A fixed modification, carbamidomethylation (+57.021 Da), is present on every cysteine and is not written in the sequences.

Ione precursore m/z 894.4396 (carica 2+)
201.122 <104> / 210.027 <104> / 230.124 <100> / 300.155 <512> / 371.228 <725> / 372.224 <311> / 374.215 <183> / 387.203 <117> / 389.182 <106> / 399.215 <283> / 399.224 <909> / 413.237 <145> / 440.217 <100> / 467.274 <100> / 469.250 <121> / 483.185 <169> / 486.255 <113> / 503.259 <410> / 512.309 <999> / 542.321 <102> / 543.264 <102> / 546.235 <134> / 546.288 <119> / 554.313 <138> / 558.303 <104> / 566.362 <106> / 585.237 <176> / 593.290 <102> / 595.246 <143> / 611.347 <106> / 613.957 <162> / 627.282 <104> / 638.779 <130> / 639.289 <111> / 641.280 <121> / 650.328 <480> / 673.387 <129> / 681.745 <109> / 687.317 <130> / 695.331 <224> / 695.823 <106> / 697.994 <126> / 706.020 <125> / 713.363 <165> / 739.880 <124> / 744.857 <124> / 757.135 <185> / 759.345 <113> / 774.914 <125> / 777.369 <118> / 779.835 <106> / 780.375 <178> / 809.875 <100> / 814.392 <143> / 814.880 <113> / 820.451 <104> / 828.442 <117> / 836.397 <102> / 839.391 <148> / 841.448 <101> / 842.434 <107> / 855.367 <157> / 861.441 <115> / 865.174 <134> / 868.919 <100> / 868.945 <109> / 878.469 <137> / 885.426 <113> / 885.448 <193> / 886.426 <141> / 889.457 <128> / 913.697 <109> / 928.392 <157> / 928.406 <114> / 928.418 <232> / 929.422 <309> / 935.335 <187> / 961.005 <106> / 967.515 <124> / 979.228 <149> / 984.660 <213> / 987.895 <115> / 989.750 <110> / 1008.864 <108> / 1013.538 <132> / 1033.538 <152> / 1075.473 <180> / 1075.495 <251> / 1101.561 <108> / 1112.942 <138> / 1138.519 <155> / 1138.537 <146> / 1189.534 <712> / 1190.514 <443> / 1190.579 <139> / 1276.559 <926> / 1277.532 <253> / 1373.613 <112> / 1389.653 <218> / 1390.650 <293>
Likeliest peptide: IDAVISNFDYFEQAR
Probability correct: 99%
Chemical formula: C81H118N20O26 | Theoretical neutral mass: 1786.8526 Da | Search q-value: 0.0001 | Protein match: SDR family oxidoreductase (NEF87_001311, A0ABY6HND7) | Organism: Candidatus Lokiarchaeum | Stretches of unproven order: I1-D2, D9-Y10, Q13-R15
Ion assignments: y3 = 374.215; y4 = 503.259; y5 = 650.328; y7 = 928.418; y8 = 1075.495; y9 = 1189.534; y10 = 1276.559; y10^2 = 638.779; y11 = 1389.653; y11^2 = 695.331; y12^2 = 744.857; y13^2 = 780.375; b3 = 300.155; b4 = 399.224; b5 = 512.309; b10 = 1138.537; b8-18 = 842.434; a2 = 201.122; a4 = 371.228; precursor-18^2 = 885.426; y11 13C = 1390.650

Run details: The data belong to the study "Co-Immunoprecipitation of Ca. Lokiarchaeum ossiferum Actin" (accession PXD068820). The origin of the sample is Candidatus Lokiarchaeum ossiferum. The sample: material: formaldehyde-crosslinked cell lysate; treatment: anti-Lokiactin antibody pull-down; extract: immunoprecipitation, on-bead digest. Proteins were proteolysed with trypsin. These spectra were measured on timsTOF HT.